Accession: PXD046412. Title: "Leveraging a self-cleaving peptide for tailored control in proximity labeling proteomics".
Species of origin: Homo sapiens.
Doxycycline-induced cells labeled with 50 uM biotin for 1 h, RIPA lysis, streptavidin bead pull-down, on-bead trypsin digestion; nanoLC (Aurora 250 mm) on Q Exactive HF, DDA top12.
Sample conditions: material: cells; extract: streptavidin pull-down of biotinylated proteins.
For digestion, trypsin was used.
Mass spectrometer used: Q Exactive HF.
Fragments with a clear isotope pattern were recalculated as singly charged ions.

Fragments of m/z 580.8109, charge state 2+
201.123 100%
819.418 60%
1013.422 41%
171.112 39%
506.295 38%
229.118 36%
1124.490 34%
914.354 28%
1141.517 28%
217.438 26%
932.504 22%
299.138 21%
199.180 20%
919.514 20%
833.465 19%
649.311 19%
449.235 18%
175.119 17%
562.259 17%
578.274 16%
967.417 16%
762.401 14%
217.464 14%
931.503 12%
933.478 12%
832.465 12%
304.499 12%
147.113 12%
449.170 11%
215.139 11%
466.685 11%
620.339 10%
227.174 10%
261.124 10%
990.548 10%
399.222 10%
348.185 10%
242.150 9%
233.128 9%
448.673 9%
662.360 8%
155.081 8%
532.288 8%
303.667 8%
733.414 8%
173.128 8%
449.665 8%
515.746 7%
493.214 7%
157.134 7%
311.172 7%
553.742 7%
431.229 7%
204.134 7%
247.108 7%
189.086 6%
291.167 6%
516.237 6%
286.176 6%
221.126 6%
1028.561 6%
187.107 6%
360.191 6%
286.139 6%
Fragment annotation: y1 147.113, y2-NH3 187.107, a2 201.123, y2 204.134, b2 229.118, int GLA 242.150, y3 291.167, y4 348.185, b4 399.222, y5-H2O 431.229, y5 449.235, y6 578.274, y7 649.311, y8 762.401, y9 819.418, y10 932.504, y11-NH3 1028.561
Possible sequences:
1. DIIGLAETGSGK [very high]
PTMs: none
Elemental formula: C49H85N13O19
Monoisotopic mass: 1159.6085 Da
Precursor mass error: -1.1 ppm
Intensity explained: 35%
Bonds covered: 10 of 11